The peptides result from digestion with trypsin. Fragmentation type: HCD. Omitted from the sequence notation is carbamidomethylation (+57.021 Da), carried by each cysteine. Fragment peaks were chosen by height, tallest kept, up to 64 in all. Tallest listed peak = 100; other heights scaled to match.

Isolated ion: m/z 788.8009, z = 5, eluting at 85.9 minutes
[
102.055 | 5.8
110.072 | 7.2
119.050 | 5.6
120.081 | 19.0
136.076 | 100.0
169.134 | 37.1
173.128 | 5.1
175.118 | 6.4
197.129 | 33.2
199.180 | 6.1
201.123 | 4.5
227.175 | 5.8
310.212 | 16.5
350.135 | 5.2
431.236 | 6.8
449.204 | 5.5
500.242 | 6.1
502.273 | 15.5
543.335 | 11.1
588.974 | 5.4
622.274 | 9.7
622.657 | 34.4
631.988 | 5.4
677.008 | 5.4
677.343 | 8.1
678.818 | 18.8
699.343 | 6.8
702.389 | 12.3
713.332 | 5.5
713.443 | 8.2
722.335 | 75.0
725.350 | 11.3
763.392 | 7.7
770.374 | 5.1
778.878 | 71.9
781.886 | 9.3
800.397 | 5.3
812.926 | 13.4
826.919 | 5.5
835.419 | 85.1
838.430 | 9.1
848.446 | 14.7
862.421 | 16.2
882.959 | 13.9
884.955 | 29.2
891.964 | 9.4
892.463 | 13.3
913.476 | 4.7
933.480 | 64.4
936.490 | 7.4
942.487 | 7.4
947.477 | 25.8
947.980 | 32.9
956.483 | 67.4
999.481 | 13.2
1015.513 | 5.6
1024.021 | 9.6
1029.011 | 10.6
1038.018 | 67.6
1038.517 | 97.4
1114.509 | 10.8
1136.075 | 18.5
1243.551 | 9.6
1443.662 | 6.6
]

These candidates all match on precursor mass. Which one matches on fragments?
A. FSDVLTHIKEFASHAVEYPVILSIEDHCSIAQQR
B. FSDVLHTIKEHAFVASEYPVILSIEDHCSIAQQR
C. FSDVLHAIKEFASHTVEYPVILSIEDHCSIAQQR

The peptide is FSDVLHTIKEHAFVASEYPVILSIEDHCSIAQQR (B).

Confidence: 99%
What each peak is: 102.055 imm(E), 110.072 imm(H), 120.081 imm(F), 136.076 imm(Y), 169.134 internal-PV-CO, 173.128 internal-LS-CO, 175.118 y1, 197.129 internal-PV, 199.180 internal-IL-CO, 201.123 internal-LS, 227.175 internal-IL, 310.212 internal-PVI, 350.135 b3, 431.236 y3, 449.204 b4, 500.242 y8++, 502.273 y4, 622.274 y10++, 622.657 y16+++, 677.008 y17+++, 677.343 y17+++ isotope, 678.818 y11++, 699.343 b6, 702.389 y6, 713.332 y12-H2O++, 722.335 y12++, 763.392 b13++, 778.878 y13++, 800.397 b7, 812.926 b14++, 835.419 y14++, 848.446 b15++, 862.421 y7, 882.959 b16-H2O++, 884.955 y15++, 891.964 b16++, 892.463 b16++ isotope, 913.476 b8, 933.480 y16++, 947.477 b17-H2O++, 947.980 b17-H2O++ isotope, 956.483 b17++, 999.481 y8, 1029.011 b18-H2O++, 1038.018 b18++, 1038.517 b18++ isotope, 1114.509 y9, 1136.075 b20++, 1243.551 y10, 1443.662 y12